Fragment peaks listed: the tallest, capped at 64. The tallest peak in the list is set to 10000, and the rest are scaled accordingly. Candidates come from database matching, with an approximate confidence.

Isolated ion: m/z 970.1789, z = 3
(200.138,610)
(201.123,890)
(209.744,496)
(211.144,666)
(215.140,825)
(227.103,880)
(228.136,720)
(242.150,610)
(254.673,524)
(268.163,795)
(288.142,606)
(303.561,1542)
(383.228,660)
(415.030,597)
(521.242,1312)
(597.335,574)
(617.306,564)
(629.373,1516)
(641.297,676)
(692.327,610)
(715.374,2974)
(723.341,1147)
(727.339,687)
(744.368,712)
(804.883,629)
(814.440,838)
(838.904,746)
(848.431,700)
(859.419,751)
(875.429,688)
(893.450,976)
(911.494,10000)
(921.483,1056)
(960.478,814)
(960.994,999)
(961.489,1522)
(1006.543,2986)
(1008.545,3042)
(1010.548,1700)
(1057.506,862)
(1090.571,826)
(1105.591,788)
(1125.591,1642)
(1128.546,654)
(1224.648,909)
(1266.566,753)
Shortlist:
1. VTIC(+71.04)EYLPPHVVVYVDVPVPEVQSR, 0.90
Molecular formula: C134H210N32O38S; Calculated mass: 2907.5205 Da; Error: -1.9 ppm; Bond coverage: 9 of 24; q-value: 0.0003; Protein's organism: Bos taurus; Neutral mass: 2907.515 Da; Residues whose order the peaks leave open: V1-T2, I3-E5, Y6-L7, P8-Y14, P20-R25
Peaks accounted for:
- 715.374: y6
- 814.440: y7
- 911.494: y8
- 1010.548: y9
- 1125.591: y10
- 1224.648: y11
- 1008.545: y18++
- 201.123: b2
- 617.306: b5
- 893.450: b7
- 875.429: b7-H2O
- 200.138: int VQ-CO
- 211.144: int LP
- 215.140: int TI
- 227.103: int PE
- 228.136: int VQ
- 629.373: int PPHVVV

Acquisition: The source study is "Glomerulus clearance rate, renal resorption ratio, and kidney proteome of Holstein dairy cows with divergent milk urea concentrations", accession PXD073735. In terms of species, the sample is from Bos taurus. Conditions of this sample: strain: German Holstein; material: kidney cortex and medulla; medium: total mixed ration, 15% crude protein. Digest: trypsin. What were the spectra measured on? Q Exactive HF.